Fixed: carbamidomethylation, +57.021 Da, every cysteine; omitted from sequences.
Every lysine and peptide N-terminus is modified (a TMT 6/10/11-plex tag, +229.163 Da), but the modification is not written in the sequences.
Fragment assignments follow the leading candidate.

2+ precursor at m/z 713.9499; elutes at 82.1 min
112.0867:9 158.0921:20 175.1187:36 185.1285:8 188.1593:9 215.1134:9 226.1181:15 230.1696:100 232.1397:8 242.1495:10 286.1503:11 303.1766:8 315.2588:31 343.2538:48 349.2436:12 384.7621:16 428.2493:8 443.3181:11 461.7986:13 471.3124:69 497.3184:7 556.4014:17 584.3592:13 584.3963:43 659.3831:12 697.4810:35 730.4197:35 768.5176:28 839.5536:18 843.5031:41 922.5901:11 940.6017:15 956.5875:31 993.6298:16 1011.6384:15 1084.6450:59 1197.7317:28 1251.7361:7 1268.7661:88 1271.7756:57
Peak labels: 112.0867 [Imm-R-NH3]; 158.0921 [y1-NH3+]; 175.1187 [y1+]; 185.1285 [int IA]; 215.1134 [y2-NH3+]; 230.1696 [intact tag]; 232.1397 [y2+]; 242.1495 [int QI]; 286.1503 [y3-NH3+]; 303.1766 [y3+]; 315.2588 [a1+]; 343.2538 [b1+]; 443.3181 [a2+]; 471.3124 [b2+]; 556.4014 [a3+]; 584.3963 [b3+]; 659.3831 [y7+]; 697.4810 [b4+]; 730.4197 [y8+]; 768.5176 [b5+]; 839.5536 [b6+]; 843.5031 [y9+]; 922.5901 [b7-H2O+]; 940.6017 [b7+]; 956.5875 [y10+]; 993.6298 [b8-H2O+]; 1011.6384 [b8+]; 1084.6450 [y11+]
Best match: LQIIAATALAGR
ID confidence: 0.99
Formula: C61[13C]4H116N17[15N]O17; Calculated mass: 1425.8870 Da; Mass error: -1.3 ppm; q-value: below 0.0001; Neutral mass: 1425.885 Da; Order not fixed by the main ion series: none

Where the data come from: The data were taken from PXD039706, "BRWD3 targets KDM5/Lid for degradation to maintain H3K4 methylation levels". Taxon: Drosophila melanogaster. The sample: material: embryos; time: 18-24 h after egg laying; extract: anti-HA immunoprecipitation; mixed conditions: BRWD3-HA IP and Oregon-R control IP, 3 replicates each. The peptides result from digestion with trypsin. Instrument: Orbitrap Fusion (fragmentation by HCD).